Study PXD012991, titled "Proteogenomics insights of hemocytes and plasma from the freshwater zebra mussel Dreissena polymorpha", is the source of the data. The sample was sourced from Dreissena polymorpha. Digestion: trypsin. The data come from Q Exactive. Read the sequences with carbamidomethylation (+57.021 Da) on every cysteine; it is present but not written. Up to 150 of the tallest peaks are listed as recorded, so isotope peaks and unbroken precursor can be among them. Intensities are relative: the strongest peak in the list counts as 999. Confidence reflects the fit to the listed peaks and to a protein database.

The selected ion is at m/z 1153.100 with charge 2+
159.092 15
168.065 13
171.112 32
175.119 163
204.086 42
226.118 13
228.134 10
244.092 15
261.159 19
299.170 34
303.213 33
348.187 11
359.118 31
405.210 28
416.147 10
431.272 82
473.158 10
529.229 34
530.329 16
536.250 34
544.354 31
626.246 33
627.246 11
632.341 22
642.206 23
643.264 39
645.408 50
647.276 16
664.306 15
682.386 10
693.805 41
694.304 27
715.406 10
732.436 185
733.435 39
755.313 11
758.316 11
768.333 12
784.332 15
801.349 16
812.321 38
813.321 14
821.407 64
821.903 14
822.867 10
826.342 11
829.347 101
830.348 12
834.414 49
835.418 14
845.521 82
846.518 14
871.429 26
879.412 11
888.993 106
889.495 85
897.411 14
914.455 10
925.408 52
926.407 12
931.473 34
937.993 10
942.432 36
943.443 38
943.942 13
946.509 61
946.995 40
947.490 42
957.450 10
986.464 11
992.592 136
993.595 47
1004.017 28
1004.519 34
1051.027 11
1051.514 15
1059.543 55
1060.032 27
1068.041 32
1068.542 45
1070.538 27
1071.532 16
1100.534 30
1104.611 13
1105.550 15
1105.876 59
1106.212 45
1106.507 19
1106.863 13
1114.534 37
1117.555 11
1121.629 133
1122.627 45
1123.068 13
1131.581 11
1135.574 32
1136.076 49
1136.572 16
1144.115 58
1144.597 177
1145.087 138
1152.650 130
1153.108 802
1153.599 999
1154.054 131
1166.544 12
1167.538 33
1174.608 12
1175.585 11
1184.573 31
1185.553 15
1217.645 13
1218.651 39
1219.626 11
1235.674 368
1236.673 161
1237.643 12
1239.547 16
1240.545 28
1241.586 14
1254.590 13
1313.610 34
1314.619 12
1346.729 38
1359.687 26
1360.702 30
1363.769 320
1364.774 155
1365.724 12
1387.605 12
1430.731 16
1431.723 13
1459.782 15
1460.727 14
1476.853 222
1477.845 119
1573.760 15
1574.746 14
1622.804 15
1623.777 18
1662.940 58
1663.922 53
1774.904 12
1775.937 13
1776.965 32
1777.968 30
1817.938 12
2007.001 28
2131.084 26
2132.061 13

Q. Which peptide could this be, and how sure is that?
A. AVQDDNWLKNEFISTIQKR
Confidence in the match: firm

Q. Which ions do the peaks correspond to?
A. [(159.092, "imm(W)"), (171.112, "b2"), (175.119, "y1"), (228.134, "internal VQ"), (244.092, "internal QD"), (261.159, "internal FI"), (299.170, "b3"), (303.213, "y2"), (359.118, "internal QDD"), (431.272, "y3"), (529.229, "b5"), (544.354, "y4"), (626.246, "b6-NH3"), (627.246, "b6-NH3 isotope"), (643.264, "b6"), (645.408, "y5"), (682.386, "y11^2+"), (715.406, "y6-NH3"), (732.436, "y6"), (733.435, "y6 isotope"), (801.349, "a7"), (812.321, "b7-NH3"), (813.321, "b7-NH3 isotope"), (829.347, "b7"), (830.348, "b7 isotope"), (845.521, "y7"), (846.518, "y7 isotope"), (888.993, "y14^2+"), (889.495, "y14^2+ isotope"), (925.408, "b8-NH3"), (926.407, "b8-NH3 isotope"), (937.993, "y15-NH3^2+"), (942.432, "b8"), (943.443, "b8 isotope"), (946.509, "y15^2+"), (992.592, "y8"), (993.595, "y8 isotope"), (1004.017, "y16^2+"), (1004.519, "y16^2+ isotope"), (1059.543, "y17-NH3^2+"), (1068.041, "y17^2+"), (1068.542, "y17^2+ isotope"), (1070.538, "b9"), (1104.611, "y9-NH3"), (1121.629, "y9"), (1122.627, "y9 isotope"), (1144.597, "precursor-NH3^2+"), (1153.108, "precursor^2+"), (1166.544, "b10-H2O"), (1167.538, "b10-NH3"), (1184.573, "b10"), (1217.645, "y10-H2O"), (1218.651, "y10-NH3"), (1235.674, "y10"), (1236.673, "y10 isotope"), (1313.610, "b11"), (1314.619, "b11 isotope"), (1346.729, "y11-NH3"), (1363.769, "y11"), (1364.774, "y11 isotope"), (1476.853, "y12"), (1477.845, "y12 isotope"), (1573.760, "b13"), (1662.940, "y13"), (1776.965, "y14"), (1777.968, "y14 isotope"), (2007.001, "y16"), (2131.084, "b18")]

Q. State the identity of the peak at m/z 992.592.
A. The peak at m/z 992.592 is assigned to y8, which represents the last 8 residues (FISTIQKR), charge 1+.